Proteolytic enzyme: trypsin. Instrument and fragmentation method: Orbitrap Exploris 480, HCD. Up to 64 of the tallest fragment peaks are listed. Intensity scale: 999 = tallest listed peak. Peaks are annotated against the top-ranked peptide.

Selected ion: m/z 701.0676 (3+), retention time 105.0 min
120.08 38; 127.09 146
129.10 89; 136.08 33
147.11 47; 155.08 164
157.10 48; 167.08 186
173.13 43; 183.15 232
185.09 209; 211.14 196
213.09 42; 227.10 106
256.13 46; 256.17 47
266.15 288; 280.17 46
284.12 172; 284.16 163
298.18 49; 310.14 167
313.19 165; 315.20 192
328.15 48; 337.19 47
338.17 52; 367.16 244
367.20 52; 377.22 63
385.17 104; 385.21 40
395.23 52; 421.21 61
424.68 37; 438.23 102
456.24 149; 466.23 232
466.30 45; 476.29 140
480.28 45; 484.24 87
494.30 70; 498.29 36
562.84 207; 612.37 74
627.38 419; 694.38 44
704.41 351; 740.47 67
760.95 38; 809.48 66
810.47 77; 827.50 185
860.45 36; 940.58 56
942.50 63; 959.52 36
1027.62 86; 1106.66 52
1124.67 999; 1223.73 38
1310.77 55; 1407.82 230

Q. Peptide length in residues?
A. It has 21 residues.

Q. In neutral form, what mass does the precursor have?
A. Applying (m/z − 1.00728) × 3 yields 2100.181 Da.

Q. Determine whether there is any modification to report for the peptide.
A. Negative.

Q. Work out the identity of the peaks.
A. 1124.67 y11; 627.38 y6; 704.41 y14²⁺; 266.15 int. PSV-H2O; 367.16 b4-H2O; 183.15 int. PL-CO; 466.23 b5-H2O; 1407.82 y14; 185.09 int. PS; 562.84 y11²⁺; 211.14 int. PL; 315.20 y3; 167.08 int. PS-H2O; 827.50 y8; 284.12 b3; 310.14 int. PET-H2O; 313.19 int. PSK; 155.08 b2; 284.16 int. PSV; 456.24 a5; 127.09 a2; 227.10 int. PE; 385.17 b4; 129.10 y1-H2O; 484.24 b5; 1027.62 y10; 810.47 y8-NH3; 612.37 y12²⁺; 494.30 int. PLPSV; 740.47 y7; 809.48 y16²⁺; 940.58 y9; 1310.77 y13; 395.23 int. PLPS; 1106.66 y11-H2O; 298.18 y3-NH3; 328.15 int. PET; 157.10 int. PS-CO; 147.11 y1; 256.13 a3; 694.38 b7; 385.21 int. PSIS; 1223.73 y12; 760.95 y15²⁺; 959.52 b10-H2O; 498.29 int. PSISL; 860.45 b9-H2O

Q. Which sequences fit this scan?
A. GPETVPLPSVPSISLPSKPAK (firm)

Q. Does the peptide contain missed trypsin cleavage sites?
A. No missed sites.